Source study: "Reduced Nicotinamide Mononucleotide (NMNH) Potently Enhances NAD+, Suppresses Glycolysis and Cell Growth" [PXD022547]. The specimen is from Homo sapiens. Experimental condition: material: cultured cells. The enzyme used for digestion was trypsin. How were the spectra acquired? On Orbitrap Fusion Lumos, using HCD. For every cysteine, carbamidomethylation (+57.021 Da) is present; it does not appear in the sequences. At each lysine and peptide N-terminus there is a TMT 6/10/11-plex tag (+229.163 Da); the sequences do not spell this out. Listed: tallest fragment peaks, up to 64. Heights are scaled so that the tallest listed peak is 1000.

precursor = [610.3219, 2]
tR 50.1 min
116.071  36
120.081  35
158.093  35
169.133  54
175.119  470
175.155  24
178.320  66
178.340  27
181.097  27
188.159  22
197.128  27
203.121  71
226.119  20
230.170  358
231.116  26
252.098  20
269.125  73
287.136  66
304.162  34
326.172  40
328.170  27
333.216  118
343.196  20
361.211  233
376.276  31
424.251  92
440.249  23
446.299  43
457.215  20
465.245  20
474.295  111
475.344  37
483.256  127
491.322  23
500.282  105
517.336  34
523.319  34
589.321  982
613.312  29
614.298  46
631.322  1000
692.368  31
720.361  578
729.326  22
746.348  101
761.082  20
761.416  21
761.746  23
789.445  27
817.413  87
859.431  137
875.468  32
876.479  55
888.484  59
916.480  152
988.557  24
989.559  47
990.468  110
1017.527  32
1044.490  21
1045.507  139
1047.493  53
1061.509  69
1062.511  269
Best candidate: MIDMPVER
Estimated probability: 99%
Other candidates: none in contention
Elemental formula: C49[13C]4H91N12[15N]O15S2 | Precursor error: -0.9 ppm | Explained intensity: 75% | Backbone bonds with an ion: 7 of 7 | Protein match: RNA-binding protein with serine-rich domain 1 (RNPS1, Q15287) | Species: Homo sapiens | Stretches of unproven order: none
Marked peaks:
- y1+, 175.119
- y2+, 304.162
- y4+, 500.282
- y5+, 631.322
- y6+, 746.348
- y7+, 859.431
- b1+, 361.211
- b2+, 474.295
- b3+, 589.321
- b4+, 720.361
- b5+, 817.413
- b6+, 916.480
- y1-NH3+, 158.093
- y2-NH3+, 287.136
- y4-NH3+, 483.256
- y5-H2O+, 613.312
- y5-NH3+, 614.298
- y6-NH3+, 729.326
- a1+, 333.216
- a2+, 446.299
- a4+, 692.368
- a6+, 888.484
- internal PV-CO, 169.133
- internal PV, 197.128
- internal PVE, 326.172
- internal MPV, 328.170
- intact tag, 230.170